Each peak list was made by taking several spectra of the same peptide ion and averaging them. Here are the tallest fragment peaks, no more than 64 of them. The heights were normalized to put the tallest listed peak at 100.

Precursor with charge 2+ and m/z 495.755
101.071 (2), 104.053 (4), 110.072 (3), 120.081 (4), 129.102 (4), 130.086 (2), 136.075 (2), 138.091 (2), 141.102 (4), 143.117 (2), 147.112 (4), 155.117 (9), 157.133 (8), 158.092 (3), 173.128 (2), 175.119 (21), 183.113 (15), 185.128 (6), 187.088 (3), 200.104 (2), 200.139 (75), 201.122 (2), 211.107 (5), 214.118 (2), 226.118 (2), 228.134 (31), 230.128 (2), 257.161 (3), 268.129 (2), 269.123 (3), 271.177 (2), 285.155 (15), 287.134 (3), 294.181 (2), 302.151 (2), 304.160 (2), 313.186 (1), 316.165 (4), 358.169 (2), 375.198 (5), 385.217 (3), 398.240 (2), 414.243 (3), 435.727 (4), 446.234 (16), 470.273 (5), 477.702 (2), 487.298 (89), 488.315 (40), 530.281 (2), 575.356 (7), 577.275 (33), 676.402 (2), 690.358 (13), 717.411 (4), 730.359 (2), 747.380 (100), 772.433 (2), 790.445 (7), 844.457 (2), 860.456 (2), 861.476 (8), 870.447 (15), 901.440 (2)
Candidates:
* NLGLM[Oxidation]AAER, very high
Modified residues: oxidation on M5
Calculated monoisotopic mass: 989.4964 Da
Intensity explained: 30%
Bonds covered: 7 of 8
From protein: 3-demethoxyubiquinol 3-hydroxylase (ubiF, P75728)
Location: 368-376
Peaks accounted for:
- immonium M, 104.053
- y1-NH3, 158.092
- y1, 175.119
- a2, 200.139
- b2-NH3, 211.107
- b2, 228.134
- a3, 257.161
- b3-NH3, 268.129
- b3, 285.155
- y2-NH3, 287.134
- y2, 304.160
- y3-NH3, 358.169
- y3, 375.198
- b4, 398.240
- y4, 446.234

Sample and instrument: The material is from Escherichia coli. The spectra were recorded with HCD fragmentation.